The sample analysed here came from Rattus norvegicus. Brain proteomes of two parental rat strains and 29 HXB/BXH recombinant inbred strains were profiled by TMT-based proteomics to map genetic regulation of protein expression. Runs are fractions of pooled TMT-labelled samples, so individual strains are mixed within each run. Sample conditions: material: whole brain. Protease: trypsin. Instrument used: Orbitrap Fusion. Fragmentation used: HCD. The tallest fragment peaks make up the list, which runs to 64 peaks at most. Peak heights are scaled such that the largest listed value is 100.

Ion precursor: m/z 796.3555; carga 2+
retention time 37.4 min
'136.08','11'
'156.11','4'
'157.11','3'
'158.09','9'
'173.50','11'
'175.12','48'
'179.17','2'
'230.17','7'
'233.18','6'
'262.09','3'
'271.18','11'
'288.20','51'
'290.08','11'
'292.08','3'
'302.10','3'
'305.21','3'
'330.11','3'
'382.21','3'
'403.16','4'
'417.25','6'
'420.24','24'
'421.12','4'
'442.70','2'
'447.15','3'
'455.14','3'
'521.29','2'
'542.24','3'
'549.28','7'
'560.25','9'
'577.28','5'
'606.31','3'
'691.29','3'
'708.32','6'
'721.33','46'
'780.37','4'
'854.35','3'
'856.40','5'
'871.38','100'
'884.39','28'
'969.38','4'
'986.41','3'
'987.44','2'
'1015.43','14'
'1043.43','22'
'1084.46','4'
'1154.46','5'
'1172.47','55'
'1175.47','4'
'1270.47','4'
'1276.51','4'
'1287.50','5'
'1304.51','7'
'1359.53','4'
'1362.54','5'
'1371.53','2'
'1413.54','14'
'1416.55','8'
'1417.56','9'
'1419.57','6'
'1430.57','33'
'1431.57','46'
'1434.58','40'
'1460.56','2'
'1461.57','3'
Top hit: [TMTpro]-DEGDYMC[Carbamidomethyl]ELR
Estimated confidence: 99%
PTMs: a TMTpro tag on the N-terminus and carbamidomethylation on C7
Molecular formula: C59[13C]7H103N15[15N]2O24S2
Error: -0.9 ppm
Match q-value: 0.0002
Precursor neutral mass: 1590.696 Da
Residues whose order the peaks leave open: none
Annotated peaks: Y immonium at 136.08 | y1-H2O at 157.11 | y1-NH3 at 158.09 | y1 at 175.12 | C[Carbamidomethyl]E-CO internal at 262.09 | y2-NH3 at 271.18 | y2 at 288.20 | C[Carbamidomethyl]E internal at 290.08 | MC[Carbamidomethyl] internal at 292.08 | EGD internal at 302.10 | cleaved tag at 305.21 | C[Carbamidomethyl]EL internal at 403.16 | y3 at 417.25 | b1 at 420.24 | MC[Carbamidomethyl]E internal at 421.12 | YMC[Carbamidomethyl] internal at 455.14 | a2 at 521.29 | b2 at 549.28 | y4-NH3 at 560.25 | y4 at 577.28 | b3 at 606.31 | y5-NH3 at 691.29 | y5 at 708.32 | b4 at 721.33 | y6-NH3 at 854.35 | a5 at 856.40 | y6 at 871.38 | b5 at 884.39 | y7-NH3 at 969.38 | y7 at 986.41 | a6 at 987.44 | b6 at 1015.43 | y8 at 1043.43 | y9-H2O at 1154.46 | y9 at 1172.47 | b7 at 1175.47 | a8 at 1276.51 | b8 at 1304.51